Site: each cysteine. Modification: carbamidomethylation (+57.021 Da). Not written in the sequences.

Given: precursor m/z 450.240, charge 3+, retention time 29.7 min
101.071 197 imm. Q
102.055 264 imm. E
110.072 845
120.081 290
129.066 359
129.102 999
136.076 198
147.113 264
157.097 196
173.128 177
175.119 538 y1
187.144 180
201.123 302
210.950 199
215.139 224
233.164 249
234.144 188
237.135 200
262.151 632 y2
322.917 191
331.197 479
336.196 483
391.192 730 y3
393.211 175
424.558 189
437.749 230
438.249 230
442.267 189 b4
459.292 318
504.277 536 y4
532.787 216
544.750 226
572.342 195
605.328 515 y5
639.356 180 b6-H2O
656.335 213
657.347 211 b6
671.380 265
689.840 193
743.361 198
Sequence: KLEAQSSTLESR - 99%
Theoretical neutral mass: 1347.6994 Da; Intensity explained: 32%; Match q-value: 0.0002; Protein: Centromere-associated protein E (Cenpe, Q6RT24); Position in protein: 1700-1711; Organism: Mus musculus; Precursor neutral mass: 1347.698 Da; Order taken from the database: K1-A4, Q5-S6

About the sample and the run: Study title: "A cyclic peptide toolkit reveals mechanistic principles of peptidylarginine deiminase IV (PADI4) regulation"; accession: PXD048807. The sample analysed here came from Mus musculus. Experimental condition: strain: E14 mouse embryonic stem cells; material: cell lysate; genotype: stable expression of human PADI4; extract: cyclic peptide pull-down. Digestion was done with trypsin. MS instrument: Q Exactive | fragmentation: HCD.